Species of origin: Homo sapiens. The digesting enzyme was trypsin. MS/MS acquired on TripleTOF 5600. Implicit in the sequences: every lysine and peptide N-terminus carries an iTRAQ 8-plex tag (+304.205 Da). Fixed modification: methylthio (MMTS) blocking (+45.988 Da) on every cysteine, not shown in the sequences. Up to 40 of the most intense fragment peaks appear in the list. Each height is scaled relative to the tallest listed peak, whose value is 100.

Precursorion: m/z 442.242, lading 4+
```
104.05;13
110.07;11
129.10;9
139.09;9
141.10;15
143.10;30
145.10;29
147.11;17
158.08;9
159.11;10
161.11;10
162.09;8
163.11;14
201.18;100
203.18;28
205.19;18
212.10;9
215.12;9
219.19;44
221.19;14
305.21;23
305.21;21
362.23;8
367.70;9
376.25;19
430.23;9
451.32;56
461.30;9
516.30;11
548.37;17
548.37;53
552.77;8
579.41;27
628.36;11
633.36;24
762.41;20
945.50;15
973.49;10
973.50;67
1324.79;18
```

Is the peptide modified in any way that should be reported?
No, nothing to report.

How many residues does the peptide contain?
Number of residues: 10.

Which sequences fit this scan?
GRDEPNMNPK 99%

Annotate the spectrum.
104.05 = imm. M, 305.21 = whole tag, 362.23 = b1, 430.23 = b5++, 451.32 = y1, 548.37 = y2, 633.36 = b3, 762.41 = b4, 945.50 = a6, 973.50 = b6